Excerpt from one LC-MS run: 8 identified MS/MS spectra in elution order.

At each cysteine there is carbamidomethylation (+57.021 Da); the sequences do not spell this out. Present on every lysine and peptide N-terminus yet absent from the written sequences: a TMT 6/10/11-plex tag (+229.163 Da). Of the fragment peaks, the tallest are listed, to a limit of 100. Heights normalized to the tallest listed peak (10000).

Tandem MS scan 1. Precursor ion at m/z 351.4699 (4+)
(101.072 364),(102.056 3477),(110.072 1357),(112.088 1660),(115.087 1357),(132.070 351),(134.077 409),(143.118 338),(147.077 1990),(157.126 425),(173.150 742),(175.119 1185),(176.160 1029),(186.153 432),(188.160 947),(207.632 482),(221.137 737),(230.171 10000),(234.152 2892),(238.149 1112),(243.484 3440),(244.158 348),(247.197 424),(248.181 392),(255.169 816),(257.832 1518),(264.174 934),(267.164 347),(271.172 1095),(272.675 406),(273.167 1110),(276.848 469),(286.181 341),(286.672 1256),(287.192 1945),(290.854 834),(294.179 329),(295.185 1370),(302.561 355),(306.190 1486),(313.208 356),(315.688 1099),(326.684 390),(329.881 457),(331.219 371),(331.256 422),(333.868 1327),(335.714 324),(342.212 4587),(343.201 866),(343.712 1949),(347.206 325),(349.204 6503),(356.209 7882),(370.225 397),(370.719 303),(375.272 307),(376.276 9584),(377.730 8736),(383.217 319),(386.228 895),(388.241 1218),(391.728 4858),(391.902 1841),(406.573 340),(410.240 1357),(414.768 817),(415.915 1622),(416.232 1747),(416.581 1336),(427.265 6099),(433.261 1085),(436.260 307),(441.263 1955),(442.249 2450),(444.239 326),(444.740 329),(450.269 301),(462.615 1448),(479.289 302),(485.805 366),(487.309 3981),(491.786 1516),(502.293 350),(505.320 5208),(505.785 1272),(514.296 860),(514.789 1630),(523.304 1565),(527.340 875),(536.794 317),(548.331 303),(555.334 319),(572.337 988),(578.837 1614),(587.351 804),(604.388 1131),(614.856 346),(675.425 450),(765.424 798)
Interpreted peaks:
- 376.276: y1 +K
- 505.320: y2 +E
- 604.388: y3 +V
- 675.425: y4 +A
- 329.881: y6+++ +RR
- 287.192: b1 +G
- 416.232: b2 +E
- 572.337: b3 +R
- 286.672: b3++
- 243.484: b4+++ +R
- 267.164: b5+++ +A
- 514.296: b7++ +VE
- 343.201: b7+++
- 487.309: y2-H2O
- 244.158: y2-H2O++
- 485.805: y6-NH3++
- 356.209: b4-NH3++
- 391.728: b5-NH3++
- 441.263: b6-NH3++
- 505.785: b7-NH3++
- 388.241: a2
- 442.249: int ERR
- 102.056: Imm-E
- 112.088: Imm-R-NH3
- 230.171: whole tag
Candidates, best first:
#1 GERRAVEK, near certain

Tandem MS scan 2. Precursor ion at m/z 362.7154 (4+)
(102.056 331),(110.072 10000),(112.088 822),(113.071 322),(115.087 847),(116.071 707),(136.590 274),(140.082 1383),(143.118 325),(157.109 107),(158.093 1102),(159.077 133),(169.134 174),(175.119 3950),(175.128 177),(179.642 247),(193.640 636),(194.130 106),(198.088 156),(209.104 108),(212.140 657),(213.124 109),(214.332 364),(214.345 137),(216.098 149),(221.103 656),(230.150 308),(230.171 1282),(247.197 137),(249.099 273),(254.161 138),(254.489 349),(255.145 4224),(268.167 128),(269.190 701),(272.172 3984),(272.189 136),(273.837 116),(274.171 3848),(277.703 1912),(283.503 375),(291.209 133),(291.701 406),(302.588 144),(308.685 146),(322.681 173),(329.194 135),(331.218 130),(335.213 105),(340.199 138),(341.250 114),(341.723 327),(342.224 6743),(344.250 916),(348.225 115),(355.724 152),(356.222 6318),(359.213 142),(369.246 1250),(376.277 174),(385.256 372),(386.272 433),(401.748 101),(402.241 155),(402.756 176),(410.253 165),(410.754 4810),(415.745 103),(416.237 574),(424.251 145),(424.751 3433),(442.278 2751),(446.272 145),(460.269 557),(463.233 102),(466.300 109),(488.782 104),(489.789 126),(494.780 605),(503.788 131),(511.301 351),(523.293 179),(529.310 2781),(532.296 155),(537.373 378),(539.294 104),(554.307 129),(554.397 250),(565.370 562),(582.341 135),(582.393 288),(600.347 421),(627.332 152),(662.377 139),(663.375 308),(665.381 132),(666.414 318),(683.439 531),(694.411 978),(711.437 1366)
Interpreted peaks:
- 175.119: y1 +R
- 272.172: y2 +P
- 136.590: y2++
- 385.256: y3 +L
- 442.278: y4 +G
- 529.310: y5 +S
- 600.347: y6 +A
- 386.272: b1 +R
- 193.640: b1++
- 582.393: b3 +PV
- 291.701: b3++
- 711.437: b4 +E
- 356.222: b4++
- 424.751: b5++ +H
- 283.503: b5+++
- 460.269: b6++ +A
- 503.788: b7++ +S
- 532.296: b8++ +G
- 157.109: y1-H2O
- 158.093: y1-NH3
- 254.161: y2-H2O
- 255.145: y2-NH3
- 511.301: y5-H2O
- 582.341: y6-H2O
- 466.300: b2-NH3
- 565.370: b3-NH3
- 694.411: b4-NH3
- 415.745: b5-H2O++
- 416.237: b5-NH3++
- 494.780: b7-H2O++
- 523.293: b8-H2O++
- 554.397: a3
- 683.439: a4
- 159.077: int AS
- 198.088: int ASG-H2O
- 209.104: int HA
- 216.098: int ASG
- 268.167: int GLP
- 463.233: int PVEH
- 102.056: Imm-E
- 110.072: Imm-H
- 112.088: Imm-R-NH3
- 230.171: whole tag
Candidates, best first:
#1 RPVEHASGLPR, near certain

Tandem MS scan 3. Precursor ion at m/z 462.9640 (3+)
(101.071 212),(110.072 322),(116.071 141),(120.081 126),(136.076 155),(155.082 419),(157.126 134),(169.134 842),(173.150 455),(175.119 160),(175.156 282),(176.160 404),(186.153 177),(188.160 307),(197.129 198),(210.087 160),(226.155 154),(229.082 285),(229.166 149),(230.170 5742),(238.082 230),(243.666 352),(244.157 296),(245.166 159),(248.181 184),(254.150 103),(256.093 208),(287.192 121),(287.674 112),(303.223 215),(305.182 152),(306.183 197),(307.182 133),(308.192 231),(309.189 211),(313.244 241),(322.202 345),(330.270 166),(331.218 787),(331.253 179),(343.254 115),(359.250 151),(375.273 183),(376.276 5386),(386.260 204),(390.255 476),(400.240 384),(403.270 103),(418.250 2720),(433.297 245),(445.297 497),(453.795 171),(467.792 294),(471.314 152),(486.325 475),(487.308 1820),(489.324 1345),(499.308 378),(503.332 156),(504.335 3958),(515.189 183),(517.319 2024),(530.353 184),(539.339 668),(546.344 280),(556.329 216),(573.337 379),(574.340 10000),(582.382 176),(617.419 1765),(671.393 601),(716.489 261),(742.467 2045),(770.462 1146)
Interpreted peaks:
- 376.276: y1 +K
- 504.335: y2 +Q
- 617.419: y3 +I
- 716.489: y4 +V
- 331.218: b1 +T
- 418.250: b2 +S
- 517.319: b3 +V
- 574.340: b4 +G
- 671.393: b5 +P
- 770.462: b6 +V
- 359.250: y1-NH3
- 486.325: y2-H2O
- 487.308: y2-NH3
- 244.157: y2-NH3++
- 400.240: b2-H2O
- 499.308: b3-H2O
- 556.329: b4-H2O
- 303.223: a1
- 390.255: a2
- 489.324: a3
- 546.344: a4
- 742.467: a6
- 155.082: int GP
- 169.134: int PV-CO
- 197.129: int PV
- 254.150: int VGP
- 101.071: Imm-Q
- 230.170: whole tag
Candidates, best first:
#1 TSVGPVIQK, near certain

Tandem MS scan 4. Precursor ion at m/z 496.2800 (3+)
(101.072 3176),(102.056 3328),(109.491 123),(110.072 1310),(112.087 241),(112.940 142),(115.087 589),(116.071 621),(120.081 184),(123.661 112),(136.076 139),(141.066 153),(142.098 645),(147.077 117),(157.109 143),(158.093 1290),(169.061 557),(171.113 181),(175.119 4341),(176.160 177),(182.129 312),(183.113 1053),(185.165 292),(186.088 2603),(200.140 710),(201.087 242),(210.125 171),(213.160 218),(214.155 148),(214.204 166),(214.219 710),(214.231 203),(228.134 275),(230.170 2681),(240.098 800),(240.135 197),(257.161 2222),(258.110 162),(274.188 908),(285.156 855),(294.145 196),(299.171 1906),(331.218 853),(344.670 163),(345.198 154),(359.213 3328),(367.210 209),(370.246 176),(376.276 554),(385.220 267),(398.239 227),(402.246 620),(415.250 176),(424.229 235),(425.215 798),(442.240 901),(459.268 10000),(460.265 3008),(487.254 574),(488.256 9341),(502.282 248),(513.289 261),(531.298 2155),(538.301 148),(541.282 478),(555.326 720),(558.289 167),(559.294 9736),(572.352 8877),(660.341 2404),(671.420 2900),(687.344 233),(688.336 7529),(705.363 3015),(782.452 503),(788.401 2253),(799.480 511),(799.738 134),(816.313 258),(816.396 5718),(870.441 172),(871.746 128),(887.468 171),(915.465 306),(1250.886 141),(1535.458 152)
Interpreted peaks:
- 175.119: y1 +R
- 274.188: y2 +V
- 402.246: y3 +Q
- 459.268: y4 +G
- 572.352: y5 +I
- 671.420: y6 +V
- 799.480: y7 +Q
- 359.213: b1 +E
- 488.256: b2 +E
- 559.294: b3 +A
- 688.336: b4 +E
- 816.396: b5 +Q
- 915.465: b6 +V
- 157.109: y1-H2O
- 158.093: y1-NH3
- 257.161: y2-NH3
- 385.220: y3-NH3
- 442.240: y4-NH3
- 555.326: y5-NH3
- 782.452: y7-NH3
- 541.282: b3-H2O
- 331.218: a1
- 460.265: a2
- 531.298: a3
- 660.341: a4
- 788.401: a5
- 887.468: a6
- 171.113: int IG
- 185.165: int VI-CO
- 186.088: int GQ
- 200.140: int QV-CO
- 201.087: int EA
- 213.160: int VI
- 228.134: int QV
- 240.098: int EQ-H2O
- 258.110: int EQ
- 285.156: int GQV
- 299.171: int IGQ
- 398.239: int QVIG
- 101.072: Imm-Q
- 102.056: Imm-E
- 112.087: Imm-R-NH3
- 230.170: whole tag
Candidates, best first:
#1 EEAEQVIGQVR, very likely

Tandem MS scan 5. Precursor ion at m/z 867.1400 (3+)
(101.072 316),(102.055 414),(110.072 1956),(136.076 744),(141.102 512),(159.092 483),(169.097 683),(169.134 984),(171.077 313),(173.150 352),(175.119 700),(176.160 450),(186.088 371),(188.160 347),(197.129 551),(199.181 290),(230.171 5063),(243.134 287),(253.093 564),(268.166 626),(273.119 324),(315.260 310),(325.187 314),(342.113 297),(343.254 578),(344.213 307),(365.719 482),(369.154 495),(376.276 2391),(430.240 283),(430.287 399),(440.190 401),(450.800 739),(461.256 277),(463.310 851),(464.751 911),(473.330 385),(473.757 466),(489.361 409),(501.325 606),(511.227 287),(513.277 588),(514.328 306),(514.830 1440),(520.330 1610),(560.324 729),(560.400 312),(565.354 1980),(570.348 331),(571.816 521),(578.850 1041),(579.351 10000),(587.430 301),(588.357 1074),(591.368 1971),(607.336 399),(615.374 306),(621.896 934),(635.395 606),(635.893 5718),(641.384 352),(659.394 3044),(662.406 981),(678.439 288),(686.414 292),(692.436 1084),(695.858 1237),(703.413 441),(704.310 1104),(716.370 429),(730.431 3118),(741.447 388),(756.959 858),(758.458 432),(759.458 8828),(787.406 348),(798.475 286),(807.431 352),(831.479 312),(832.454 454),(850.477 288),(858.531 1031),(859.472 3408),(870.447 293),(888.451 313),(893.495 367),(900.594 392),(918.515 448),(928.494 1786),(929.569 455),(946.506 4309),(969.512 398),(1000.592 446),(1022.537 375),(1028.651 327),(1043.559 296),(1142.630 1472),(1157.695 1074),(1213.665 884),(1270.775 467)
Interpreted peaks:
- 376.276: y1 +K
- 463.310: y2 +S
- 520.330: y3 +G
- 591.368: y4 +A
- 662.406: y5 +A
- 759.458: y6 +P
- 858.531: y7 +V
- 929.569: y8 +A
- 1000.592: y9 +A
- 343.254: b1 +L
- 430.287: b2 +S
- 501.325: b3 +A
- 588.357: b4 +S
- 659.394: b5 +A
- 730.431: b6 +A
- 859.472: b7 +E
- 946.506: b8 +S
- 1043.559: b9 +P
- 1142.630: b10 +V
- 1213.665: b11 +A
- 741.447: y6-H2O
- 570.348: b4-H2O
- 641.384: b5-H2O
- 928.494: b8-H2O
- 315.260: a1
- 473.330: a3
- 831.479: a7
- 918.515: a8
- 141.102: int PA-CO
- 169.097: int PA
- 169.134: int PV-CO
- 186.088: int AGG
- 197.129: int PV
- 268.166: int PVA
- 273.119: int AGGS
- 325.187: int PVAG
- 102.055: Imm-E
- 230.171: whole tag
Candidates, best first:
#1 LSASAAESPVAGGSGGAAAVPAAGSK, very likely

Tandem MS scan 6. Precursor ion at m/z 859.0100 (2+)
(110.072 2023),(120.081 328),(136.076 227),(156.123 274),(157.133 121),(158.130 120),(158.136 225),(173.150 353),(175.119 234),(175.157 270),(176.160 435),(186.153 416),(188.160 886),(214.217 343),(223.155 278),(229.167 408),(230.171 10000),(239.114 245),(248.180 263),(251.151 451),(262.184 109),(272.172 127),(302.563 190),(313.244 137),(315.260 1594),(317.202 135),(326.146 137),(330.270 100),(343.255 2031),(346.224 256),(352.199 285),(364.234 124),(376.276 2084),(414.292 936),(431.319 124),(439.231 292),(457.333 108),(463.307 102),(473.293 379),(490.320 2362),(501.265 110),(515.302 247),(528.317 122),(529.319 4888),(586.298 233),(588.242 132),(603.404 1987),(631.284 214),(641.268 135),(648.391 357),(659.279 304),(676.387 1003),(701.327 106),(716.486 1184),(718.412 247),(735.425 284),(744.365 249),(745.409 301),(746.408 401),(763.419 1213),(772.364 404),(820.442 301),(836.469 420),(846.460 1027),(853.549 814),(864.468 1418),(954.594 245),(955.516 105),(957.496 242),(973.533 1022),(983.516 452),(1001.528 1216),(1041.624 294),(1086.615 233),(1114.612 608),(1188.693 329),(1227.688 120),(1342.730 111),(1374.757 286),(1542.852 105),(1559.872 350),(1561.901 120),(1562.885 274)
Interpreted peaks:
- 376.276: y1 +K
- 490.320: y2 +N
- 603.404: y3 +I
- 716.486: y4 +L
- 853.549: y5 +H
- 954.594: y6 +T
- 1041.624: y7 +S
- 1188.693: y8 +F
- 1374.757: y10 +AD
- 343.255: b1 +I
- 414.292: b2 +A
- 529.319: b3 +D
- 676.387: b4 +F
- 763.419: b5 +S
- 864.468: b6 +T
- 1001.528: b7 +H
- 501.265: b7++
- 1114.612: b8 +L
- 1227.688: b9 +I
- 473.293: y2-NH3
- 745.409: b5-H2O
- 846.460: b6-H2O
- 983.516: b7-H2O
- 315.260: a1
- 648.391: a4
- 735.425: a5
- 836.469: a6
- 973.533: a7
- 1086.615: a8
- 223.155: int HL-CO
- 239.114: int TH
- 251.151: int HL
- 326.146: int STH
- 352.199: int THL
- 364.234: int HLI
- 439.231: int STHL
- 110.072: Imm-H
- 120.081: Imm-F
- 230.171: whole tag
Candidates, best first:
#1 IADFSTHLINK, near certain

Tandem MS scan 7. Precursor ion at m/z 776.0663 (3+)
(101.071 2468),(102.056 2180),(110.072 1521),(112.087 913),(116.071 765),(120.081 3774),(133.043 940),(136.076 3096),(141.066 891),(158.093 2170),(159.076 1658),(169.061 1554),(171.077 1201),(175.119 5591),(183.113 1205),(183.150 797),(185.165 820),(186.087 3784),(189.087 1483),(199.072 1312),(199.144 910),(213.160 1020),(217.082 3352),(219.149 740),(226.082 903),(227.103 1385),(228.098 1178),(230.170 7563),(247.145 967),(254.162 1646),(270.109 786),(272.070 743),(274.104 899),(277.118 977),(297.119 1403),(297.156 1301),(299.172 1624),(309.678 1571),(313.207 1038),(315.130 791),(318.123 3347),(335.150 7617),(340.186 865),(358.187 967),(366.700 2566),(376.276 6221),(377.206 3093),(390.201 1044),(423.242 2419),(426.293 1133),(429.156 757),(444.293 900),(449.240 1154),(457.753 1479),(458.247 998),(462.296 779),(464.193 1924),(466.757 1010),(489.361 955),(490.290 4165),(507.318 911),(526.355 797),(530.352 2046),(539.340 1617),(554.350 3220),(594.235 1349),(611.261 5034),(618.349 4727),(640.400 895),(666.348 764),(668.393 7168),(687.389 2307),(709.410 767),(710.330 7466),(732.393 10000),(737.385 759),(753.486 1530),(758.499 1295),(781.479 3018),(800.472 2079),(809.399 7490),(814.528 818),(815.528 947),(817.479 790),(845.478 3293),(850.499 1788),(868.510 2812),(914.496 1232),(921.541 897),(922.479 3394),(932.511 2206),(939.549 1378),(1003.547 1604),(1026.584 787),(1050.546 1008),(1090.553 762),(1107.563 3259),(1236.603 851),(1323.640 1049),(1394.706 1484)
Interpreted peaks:
- 175.119: y1 +R
- 335.150: y2 +C
- 464.193: y3 +E
- 611.261: y4 +F
- 710.330: y5 +V
- 809.399: y6 +V
- 922.479: y7 +L
- 1050.546: y8 +Q
- 1107.563: y9 +G
- 1236.603: y10 +E
- 1323.640: y11 +S
- 377.206: b1 +M(ox)
- 490.290: b2 +L
- 618.349: b3 +Q
- 732.393: b4 +N
- 845.478: b5 +L
- 932.511: b6 +S
- 1003.547: b7 +A
- 158.093: y1-NH3
- 318.123: y2-NH3
- 594.235: y4-NH3
- 426.293: b2-CH4SO
- 554.350: b3-CH4SO
- 668.393: b4-CH4SO
- 781.479: b5-CH4SO
- 868.510: b6-CH4SO
- 914.496: b6-H2O
- 939.549: b7-CH4SO
- 1026.584: b8-CH4SO
- 462.296: a2
- 817.479: a5
- 141.066: int SA-H2O
- 159.076: int SA
- 185.165: int LV-CO
- 186.087: int GQ
- 189.087: int SE-CO
- 199.072: int SE-H2O
- 199.144: int VV
- 213.160: int LV
- 217.082: int SE
- 219.149: int VF-CO
- 247.145: int VF
- 274.104: int SEG
- 277.118: int FE
- 297.119: int EGQ-H2O
- 299.172: int GQL
- 315.130: int EGQ
- 101.071: Imm-Q
- 102.056: Imm-E
- 112.087: Imm-R-NH3
- 120.081: Imm-F
- 133.043: Imm-C(cam)
- 230.170: whole tag
Candidates, best first:
#1 M(ox)LQNLSASEGQLVVFECR, near certain

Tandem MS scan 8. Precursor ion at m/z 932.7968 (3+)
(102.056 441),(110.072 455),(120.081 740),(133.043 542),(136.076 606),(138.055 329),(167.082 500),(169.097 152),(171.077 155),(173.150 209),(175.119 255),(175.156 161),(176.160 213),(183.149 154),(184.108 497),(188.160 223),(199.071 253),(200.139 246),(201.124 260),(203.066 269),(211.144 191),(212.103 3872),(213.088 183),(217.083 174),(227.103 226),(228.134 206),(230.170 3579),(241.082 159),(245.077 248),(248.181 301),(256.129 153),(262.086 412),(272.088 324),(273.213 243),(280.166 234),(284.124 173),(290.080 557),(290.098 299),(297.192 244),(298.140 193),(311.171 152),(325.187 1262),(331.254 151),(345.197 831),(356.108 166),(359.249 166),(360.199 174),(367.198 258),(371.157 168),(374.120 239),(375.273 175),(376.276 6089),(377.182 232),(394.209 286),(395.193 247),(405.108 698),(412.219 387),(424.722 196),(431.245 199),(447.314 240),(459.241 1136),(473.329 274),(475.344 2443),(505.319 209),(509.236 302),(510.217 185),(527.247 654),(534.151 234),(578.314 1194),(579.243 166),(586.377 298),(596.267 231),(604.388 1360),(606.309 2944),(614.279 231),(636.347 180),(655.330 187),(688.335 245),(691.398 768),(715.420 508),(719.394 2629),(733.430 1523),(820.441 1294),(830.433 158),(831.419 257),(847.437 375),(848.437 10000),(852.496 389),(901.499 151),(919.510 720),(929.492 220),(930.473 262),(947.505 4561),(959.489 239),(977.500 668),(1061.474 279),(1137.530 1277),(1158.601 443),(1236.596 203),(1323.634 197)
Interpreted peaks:
- 376.276: y1 +K
- 475.344: y2 +V
- 604.388: y3 +E
- 733.430: y4 +E
- 977.500: y6 +ED
- 1137.530: y7 +C
- 1236.596: y8 +V
- 1323.634: y9 +S
- 345.197: b1 +D
- 459.241: b2 +N
- 606.309: b3 +F
- 719.394: b4 +L
- 848.437: b5 +E
- 947.505: b6 +V
- 1158.601: b8 +PN
- 359.249: y1-NH3
- 586.377: y3-H2O
- 715.420: y4-H2O
- 959.489: y6-H2O
- 830.433: b5-H2O
- 929.492: b6-H2O
- 930.473: b6-NH3
- 431.245: a2
- 578.314: a3
- 691.398: a4
- 820.441: a5
- 919.510: a6
- 184.108: int PN-CO
- 200.139: int NL-CO
- 201.124: int LS
- 203.066: int SD
- 212.103: int PN
- 217.083: int ED-CO
- 228.134: int NL
- 245.077: int ED
- 262.086: int CE-CO
- 272.088: int SDS-H2O
- 290.080: int CE
- 290.098: int SDS
- 311.171: int VPN
- 325.187: int PNL
- 356.108: int EDE-H2O
- 374.120: int EDE
- 405.108: int CED
- 412.219: int PNLS
- 527.247: int PNLSD
- 534.151: int CEDE
- 614.279: int PNLSDS
- 102.056: Imm-E
- 120.081: Imm-F
- 133.043: Imm-C(cam)
- 230.170: whole tag
Candidates, best first:
#1 DNFLEVPNLSDSVCEDEEVK, near certain

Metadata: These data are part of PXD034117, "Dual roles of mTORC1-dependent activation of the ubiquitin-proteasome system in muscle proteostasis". The sample analysed here came from Mus musculus. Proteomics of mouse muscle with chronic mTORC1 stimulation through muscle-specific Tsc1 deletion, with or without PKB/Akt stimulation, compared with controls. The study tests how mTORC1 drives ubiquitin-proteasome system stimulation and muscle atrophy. Digestion of the proteins employed trypsin. Instrument | Q Exactive HF.